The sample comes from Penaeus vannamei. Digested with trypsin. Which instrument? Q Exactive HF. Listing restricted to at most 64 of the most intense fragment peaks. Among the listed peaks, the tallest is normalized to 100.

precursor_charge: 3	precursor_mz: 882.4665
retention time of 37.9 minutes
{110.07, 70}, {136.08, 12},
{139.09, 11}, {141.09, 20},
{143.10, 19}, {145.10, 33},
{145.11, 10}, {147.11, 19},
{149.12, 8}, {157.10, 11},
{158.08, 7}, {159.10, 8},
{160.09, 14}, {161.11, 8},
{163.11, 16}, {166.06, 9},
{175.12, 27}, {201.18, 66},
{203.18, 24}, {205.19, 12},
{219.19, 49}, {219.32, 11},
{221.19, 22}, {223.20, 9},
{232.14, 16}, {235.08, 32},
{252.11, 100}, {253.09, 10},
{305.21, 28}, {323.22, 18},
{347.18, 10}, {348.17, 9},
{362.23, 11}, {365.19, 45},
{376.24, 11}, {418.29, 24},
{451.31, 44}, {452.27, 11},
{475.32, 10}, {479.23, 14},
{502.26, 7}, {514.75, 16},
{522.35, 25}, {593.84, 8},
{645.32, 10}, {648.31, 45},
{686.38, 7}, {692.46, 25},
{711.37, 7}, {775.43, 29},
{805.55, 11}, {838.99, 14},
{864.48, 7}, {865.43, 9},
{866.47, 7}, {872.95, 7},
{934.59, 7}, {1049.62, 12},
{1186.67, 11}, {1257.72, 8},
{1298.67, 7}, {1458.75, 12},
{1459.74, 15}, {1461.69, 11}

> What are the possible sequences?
{"NHIHNLNNAFNVAHDELGIAK(itraq8)": "99%"}

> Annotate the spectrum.
m/z 110.07: imm. H
m/z 235.08: b2-NH3+
m/z 252.11: b2+
m/z 347.18: b3-H2O+
m/z 348.17: b3-NH3+
m/z 365.19: b3+
m/z 451.31: y1+
m/z 479.23: b8++
m/z 502.26: b4+
m/z 514.75: b9++
m/z 522.35: y2+
m/z 593.84: y8++
m/z 645.32: b11++
m/z 692.46: y4+
m/z 711.37: b6-H2O+
m/z 805.55: y5+
m/z 934.59: y6+
m/z 1049.62: y7+
m/z 1186.67: y8+
m/z 1257.72: y9+
m/z 1459.74: b13+

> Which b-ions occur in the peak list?
b2, b3, b4, b8, b9, b11 and b13.

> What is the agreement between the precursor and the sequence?
Referenced to the computed m/z of 882.4665, the error is 0.0 ppm.